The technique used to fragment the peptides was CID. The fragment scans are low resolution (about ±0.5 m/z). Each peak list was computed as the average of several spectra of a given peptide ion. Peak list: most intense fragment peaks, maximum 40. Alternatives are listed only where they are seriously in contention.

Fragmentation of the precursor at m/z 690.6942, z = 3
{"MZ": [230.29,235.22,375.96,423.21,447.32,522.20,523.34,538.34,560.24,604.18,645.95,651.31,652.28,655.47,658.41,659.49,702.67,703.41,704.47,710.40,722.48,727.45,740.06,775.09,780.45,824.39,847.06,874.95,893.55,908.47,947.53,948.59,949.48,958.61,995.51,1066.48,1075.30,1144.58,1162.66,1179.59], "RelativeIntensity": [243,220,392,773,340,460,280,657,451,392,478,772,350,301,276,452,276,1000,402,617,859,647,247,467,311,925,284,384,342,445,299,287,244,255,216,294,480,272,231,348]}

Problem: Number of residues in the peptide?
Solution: Length: 16 residues.

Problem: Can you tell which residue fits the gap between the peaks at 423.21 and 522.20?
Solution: Difference 98.99, in line with valine (V) (residue mass 99.07).

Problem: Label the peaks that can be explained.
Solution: y3+ (423.21), y4+ (522.20), y5+ (651.31), y6+ (722.48), y7+ (908.47), y8+ (995.51), y9+ (1066.48), b3+ (604.18), b4+ (703.41), b6+ (947.53), b8++ (538.34), b9+ (1162.66), b11++ (710.40), b12++ (775.09), b13++ (824.39), b14++ (874.95), b9-H2O+ (1144.58), y5+ 13C (652.28), b4+ 13C (704.47)

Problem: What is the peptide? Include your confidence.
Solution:
#1 (+229.16)-FINVPFGASWAEVTM(+15.99)R (prob. 0.99)

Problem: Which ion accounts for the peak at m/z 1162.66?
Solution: m/z 1162.66 corresponds to b9+, i.e. the first 9 residues (FINVPFGAS), charge 1+.

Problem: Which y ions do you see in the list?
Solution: y3, y4, y5, y6, y7, y8 and y9.

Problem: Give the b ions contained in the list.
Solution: b3, b4, b6, b8, b9, b11, b12, b13 and b14.